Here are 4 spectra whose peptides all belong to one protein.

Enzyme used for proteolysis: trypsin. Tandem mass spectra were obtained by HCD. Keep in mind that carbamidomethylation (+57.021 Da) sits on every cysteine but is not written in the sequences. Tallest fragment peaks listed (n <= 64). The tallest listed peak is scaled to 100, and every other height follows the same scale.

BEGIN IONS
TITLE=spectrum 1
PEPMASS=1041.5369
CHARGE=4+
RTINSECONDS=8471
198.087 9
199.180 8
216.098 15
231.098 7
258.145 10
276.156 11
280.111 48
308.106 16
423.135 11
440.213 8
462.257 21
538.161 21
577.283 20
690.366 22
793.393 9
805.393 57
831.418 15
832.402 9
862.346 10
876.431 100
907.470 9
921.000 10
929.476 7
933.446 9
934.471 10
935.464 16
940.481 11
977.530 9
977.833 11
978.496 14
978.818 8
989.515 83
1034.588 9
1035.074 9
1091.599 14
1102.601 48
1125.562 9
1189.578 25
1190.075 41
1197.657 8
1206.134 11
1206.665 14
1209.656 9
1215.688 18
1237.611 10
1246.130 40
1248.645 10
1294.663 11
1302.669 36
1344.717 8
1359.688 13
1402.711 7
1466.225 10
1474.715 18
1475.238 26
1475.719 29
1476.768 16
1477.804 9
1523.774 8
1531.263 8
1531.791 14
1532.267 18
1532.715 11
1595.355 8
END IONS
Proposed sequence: CFDDPNIIHVAGSVEPIRDIEIINTELLLADLDSVEK (prob. 0.99)
Ion assignments: 198.087 is int. NT-18, 216.098 is int. NT, 231.098 is int. TE, 258.145 is y2-18, 276.156 is y2, 280.111 is a2, 308.106 is b2, 423.135 is b3, 440.213 is int. DPNI, 462.257 is y4, 538.161 is b4, 577.283 is y5, 690.366 is y6, 793.393 is b21^3, 805.393 is y7, 862.346 is b7, 876.431 is y8, 940.481 is b25^3, 989.515 is y9, 1102.601 is y10, 1189.578 is b21^2, 1190.075 is b21^2 isotope, 1197.657 is y11-18, 1206.665 is y21^2, 1215.688 is y11, 1237.611 is b22-17^2, 1246.130 is b22^2, 1302.669 is b23^2, 1344.717 is y12, 1359.688 is b24^2, 1466.225 is b26-17^2, 1474.715 is b26^2, 1531.263 is b27^2

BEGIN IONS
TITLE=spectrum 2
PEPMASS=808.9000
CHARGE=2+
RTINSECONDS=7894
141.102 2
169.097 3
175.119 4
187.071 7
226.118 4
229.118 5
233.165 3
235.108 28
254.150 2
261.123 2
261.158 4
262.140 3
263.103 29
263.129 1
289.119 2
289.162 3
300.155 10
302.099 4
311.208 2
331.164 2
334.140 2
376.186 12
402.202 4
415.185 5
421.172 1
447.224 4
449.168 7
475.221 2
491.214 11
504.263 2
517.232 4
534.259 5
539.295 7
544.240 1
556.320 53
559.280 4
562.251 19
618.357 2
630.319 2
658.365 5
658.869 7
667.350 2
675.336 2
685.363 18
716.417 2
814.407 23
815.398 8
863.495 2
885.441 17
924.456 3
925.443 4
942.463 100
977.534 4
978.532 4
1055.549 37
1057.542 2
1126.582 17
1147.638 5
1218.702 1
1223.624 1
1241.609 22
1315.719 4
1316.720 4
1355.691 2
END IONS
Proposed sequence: DFLDALGAEEPGLNR (prob. 0.99)
Ion assignments: 175.119 is y1, 229.118 is int. LD, 233.165 is int. FL-28, 235.108 is a2, 261.158 is int. FL, 263.103 is b2, 289.162 is y2, 376.186 is b3, 447.224 is int. FLDA, 491.214 is b4, 534.259 is a5, 539.295 is y5-17, 544.240 is b5-18, 556.320 is y5, 562.251 is b5, 667.350 is y6-18, 675.336 is b6, 685.363 is y6, 814.407 is y7, 885.441 is y8, 924.456 is y9-18, 925.443 is y9-17, 942.463 is y9, 1055.549 is y10, 1126.582 is y11, 1241.609 is y12
Likely interfering peptide: EGIPAGLNFVLLEDK (2+), giving 187.071 is b2, 262.140 is y2, 300.155 is b3, 504.263 is y4, 716.417 is y6, 977.534 is y8, 1147.638 is y10, 1315.719 is y12

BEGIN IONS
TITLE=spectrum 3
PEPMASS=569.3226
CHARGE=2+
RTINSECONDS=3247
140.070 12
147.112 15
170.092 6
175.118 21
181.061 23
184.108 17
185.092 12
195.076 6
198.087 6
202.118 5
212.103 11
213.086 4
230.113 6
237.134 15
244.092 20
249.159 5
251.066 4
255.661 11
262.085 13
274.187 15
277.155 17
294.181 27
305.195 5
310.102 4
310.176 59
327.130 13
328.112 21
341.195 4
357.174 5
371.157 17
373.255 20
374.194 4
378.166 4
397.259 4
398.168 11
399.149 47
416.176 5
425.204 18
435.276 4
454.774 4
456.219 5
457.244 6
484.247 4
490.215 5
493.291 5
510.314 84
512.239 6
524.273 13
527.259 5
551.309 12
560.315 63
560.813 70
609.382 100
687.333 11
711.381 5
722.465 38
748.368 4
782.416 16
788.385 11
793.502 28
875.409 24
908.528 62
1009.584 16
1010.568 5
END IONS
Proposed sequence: QTDAIVHVVR (prob. 0.99)
Ion assignments: 175.118 is y1, 202.118 is a2, 212.103 is b2-18, 213.086 is b2-17, 230.113 is b2, 237.134 is int. VH, 274.187 is y2, 305.195 is y5^2, 327.130 is b3-18, 328.112 is b3-17, 373.255 is y3, 374.194 is b7-18^2, 397.259 is y7^2, 398.168 is b4-18, 399.149 is b4-17, 416.176 is b4, 493.291 is y4-17, 510.314 is y4, 512.239 is b5-17, 560.315 is precursor-18^2, 560.813 is precursor-17^2, 609.382 is y5, 722.465 is y6, 748.368 is b7-17, 793.502 is y7, 908.528 is y8, 1009.584 is y9
Likely interfering peptide: NM(ox)STYVDYK (2+), giving 147.112 is y1, 262.085 is b2, 310.176 is y2, 425.204 is y3, 524.273 is y4, 687.333 is y5, 788.385 is y6, 875.409 is y7

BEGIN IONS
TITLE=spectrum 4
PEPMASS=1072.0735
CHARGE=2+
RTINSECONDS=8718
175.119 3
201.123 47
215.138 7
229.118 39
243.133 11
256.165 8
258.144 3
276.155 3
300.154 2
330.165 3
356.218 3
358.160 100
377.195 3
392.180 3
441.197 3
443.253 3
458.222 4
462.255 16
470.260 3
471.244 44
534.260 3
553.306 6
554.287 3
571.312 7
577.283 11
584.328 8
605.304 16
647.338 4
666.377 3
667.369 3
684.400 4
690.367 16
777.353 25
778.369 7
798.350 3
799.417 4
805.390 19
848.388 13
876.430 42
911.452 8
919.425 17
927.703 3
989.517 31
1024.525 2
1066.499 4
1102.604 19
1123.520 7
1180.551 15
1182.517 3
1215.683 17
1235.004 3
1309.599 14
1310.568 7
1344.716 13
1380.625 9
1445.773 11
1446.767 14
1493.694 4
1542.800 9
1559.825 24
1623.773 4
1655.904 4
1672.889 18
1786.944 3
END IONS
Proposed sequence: DIEIINTELLLADLDSVEK (prob. 0.99)
Ion assignments: 201.123 is a2, 215.138 is int. IE-28, 229.118 is b2, 243.133 is int. IE, 258.144 is y2-18, 276.155 is y2, 300.154 is int. LAD, 330.165 is a3, 356.218 is int. IEI, 358.160 is b3, 443.253 is a4, 458.222 is int. INTE, 462.255 is y4, 470.260 is int. EIIN, 471.244 is b4, 577.283 is y5, 584.328 is b5, 690.367 is y6, 799.417 is b7, 805.390 is y7, 876.430 is y8, 989.517 is y9, 1024.525 is b9-17, 1102.604 is y10, 1215.683 is y11, 1344.716 is y12, 1445.773 is y13, 1446.767 is y13 isotope, 1542.800 is y14-17, 1559.825 is y14, 1672.889 is y15

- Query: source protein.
  Ribosome-binding ATPase YchF (ychF, A0A1Z3N6N9, Bdellovibrio bacteriovorus).

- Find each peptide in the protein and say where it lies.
  QTDAIVHVVR (96-105), CFDDPNIIHVAGSVEPIRDIEIINTELLLADLDSVEK (106-142), DIEIINTELLLADLDSVEK (124-142), DFLDALGAEEPGLNR (257-271).

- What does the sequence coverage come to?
  62 of 366 residues; coverage 17%.